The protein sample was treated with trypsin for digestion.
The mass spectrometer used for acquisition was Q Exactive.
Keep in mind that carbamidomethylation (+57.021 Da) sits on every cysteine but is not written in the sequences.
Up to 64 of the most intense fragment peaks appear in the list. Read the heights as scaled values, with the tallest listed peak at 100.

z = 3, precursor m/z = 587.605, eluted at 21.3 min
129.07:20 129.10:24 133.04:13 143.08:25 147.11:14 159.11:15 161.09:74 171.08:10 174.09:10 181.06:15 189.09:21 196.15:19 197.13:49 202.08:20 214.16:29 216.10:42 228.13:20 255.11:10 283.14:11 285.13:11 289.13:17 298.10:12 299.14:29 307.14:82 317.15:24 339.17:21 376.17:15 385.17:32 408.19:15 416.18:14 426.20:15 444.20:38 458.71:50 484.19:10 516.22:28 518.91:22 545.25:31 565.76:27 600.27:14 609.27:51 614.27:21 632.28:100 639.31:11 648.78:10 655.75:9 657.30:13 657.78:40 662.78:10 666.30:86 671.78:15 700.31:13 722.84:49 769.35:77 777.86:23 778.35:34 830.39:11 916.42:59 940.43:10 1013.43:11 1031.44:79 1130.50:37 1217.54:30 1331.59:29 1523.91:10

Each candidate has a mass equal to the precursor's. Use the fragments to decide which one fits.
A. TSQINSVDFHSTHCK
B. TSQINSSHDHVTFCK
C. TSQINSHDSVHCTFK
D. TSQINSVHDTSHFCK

A (TSQINSVDFHSTHCK). Looking at matched b and y ions, we get 21 for A, 12 for B, 11 for C and 14 for D.

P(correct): 0.99
Peak annotations:
129.10: y1-18
133.04: imm C(cam)
147.11: y1
161.09: a2
171.08: b2-18
174.09: int. NS-28
189.09: b2
202.08: int. NS
216.10: int. SQ
228.13: int. IN
285.13: int. FH
289.13: y2-18
298.10: int. HC
299.14: b3-18
307.14: y2
317.15: b3
376.17: y6-18^2
385.17: y6^2
416.18: int. NSVD
426.20: y3-18
444.20: y3
458.71: y7^2
516.22: y8^2
545.25: y4
565.76: y9^2
600.27: b11-17^2
609.27: y10^2
632.28: y5
657.30: y11-18^2
657.78: y11-17^2
666.30: y11^2
722.84: y12^2
769.35: y6
777.86: y13-18^2
778.35: y13-17^2
830.39: y14^2
916.42: y7
1013.43: y8-18
1031.44: y8
1130.50: y9
1217.54: y10
1331.59: y11